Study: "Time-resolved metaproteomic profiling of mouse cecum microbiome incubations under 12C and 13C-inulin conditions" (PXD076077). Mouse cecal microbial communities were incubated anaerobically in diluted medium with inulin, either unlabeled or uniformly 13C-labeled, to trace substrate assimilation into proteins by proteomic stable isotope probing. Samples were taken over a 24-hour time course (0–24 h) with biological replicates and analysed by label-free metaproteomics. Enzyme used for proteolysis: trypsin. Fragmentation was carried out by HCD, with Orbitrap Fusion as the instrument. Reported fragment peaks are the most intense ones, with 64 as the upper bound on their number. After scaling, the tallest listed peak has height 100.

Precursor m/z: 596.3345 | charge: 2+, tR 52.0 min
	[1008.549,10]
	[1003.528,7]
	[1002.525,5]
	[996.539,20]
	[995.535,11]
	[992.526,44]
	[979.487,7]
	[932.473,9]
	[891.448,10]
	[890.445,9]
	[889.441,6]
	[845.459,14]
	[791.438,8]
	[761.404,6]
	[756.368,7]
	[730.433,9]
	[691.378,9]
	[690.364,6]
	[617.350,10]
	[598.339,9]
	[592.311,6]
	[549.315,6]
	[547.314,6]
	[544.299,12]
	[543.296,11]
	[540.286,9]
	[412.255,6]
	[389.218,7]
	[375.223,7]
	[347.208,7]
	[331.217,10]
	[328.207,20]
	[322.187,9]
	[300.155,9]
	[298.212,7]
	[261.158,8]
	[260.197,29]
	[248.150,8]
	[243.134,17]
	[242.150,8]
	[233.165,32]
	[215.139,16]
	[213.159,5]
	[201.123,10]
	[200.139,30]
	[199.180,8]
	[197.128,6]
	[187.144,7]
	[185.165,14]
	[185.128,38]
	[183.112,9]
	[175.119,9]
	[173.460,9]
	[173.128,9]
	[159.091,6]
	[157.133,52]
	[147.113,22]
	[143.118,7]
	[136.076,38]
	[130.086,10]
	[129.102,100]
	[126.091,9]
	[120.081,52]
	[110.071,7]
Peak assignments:
y1 +K: 147.113
y2 +L: 260.197
y3 +D: 375.223
y5 +LE: 617.350
y6 +I: 730.433
y7 +D: 845.459
y8 +F: 992.526
b2 +AK: 200.139
b3 +F: 347.208
b8: 932.473
y1-H2O: 129.102
y1-NH3: 130.086
b2-NH3: 183.112
Imm-F: 120.081
Best candidate: AKFDILEDLK (near certain, 99%)
Mods: none
Formula: C55H90N12O17
Share of listed intensity explained: 38%
Precursor neutral mass: 1190.654 Da
Stretches of unproven order: A1-K2, L6-E7